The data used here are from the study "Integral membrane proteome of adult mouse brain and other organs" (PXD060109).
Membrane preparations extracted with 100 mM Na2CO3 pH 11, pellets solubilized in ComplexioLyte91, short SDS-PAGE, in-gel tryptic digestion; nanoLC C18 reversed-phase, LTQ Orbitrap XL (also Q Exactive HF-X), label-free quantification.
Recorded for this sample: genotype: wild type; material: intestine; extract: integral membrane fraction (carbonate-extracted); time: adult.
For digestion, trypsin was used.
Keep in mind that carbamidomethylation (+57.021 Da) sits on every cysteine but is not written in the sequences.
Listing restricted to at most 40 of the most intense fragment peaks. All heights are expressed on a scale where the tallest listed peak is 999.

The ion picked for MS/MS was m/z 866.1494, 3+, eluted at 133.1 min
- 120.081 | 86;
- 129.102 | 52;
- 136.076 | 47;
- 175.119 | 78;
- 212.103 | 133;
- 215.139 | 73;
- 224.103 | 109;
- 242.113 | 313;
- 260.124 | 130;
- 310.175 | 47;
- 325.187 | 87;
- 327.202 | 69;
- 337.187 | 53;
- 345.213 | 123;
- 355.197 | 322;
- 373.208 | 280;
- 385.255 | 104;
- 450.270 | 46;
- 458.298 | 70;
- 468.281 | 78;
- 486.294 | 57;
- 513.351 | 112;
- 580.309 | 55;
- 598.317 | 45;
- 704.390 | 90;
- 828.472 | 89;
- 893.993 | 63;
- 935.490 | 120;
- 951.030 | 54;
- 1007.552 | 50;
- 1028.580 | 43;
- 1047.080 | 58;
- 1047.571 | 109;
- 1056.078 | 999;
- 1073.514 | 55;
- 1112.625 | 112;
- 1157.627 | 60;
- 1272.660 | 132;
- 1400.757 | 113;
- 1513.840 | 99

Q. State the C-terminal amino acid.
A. Residue: arginine (R).

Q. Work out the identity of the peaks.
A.
mz,ion
175.12,y1
385.26,y3
513.35,y4
828.47,y6
1028.58,y8
1157.63,y9
1272.66,y10
1400.76,y11
1513.84,y12
893.99,y15^2
1007.55,y17^2
1056.08,y18^2
1112.63,y19^2
260.12,b3
373.21,b4
486.29,b5
1047.08,y18-H2O^2
1047.57,y18-NH3^2
242.11,b3-H2O
355.20,b4-H2O
468.28,b5-H2O
345.21,a4
458.30,a5
212.10,internal-PN
215.14,internal-TL
325.19,internal-IPN
598.32,internal-PNLSSV

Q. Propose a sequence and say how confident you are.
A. GTTLIPNLSSVLKDETVWEKPLR
Conf.: near certain

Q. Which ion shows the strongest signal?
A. m/z: 1056.078 | Ion: y18^2 | Description: the last 18 residues (PNLSSVLKDETVWEKPLR), charge 2+

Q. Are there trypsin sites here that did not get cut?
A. Cleavage was missed after K13, for a total of 1.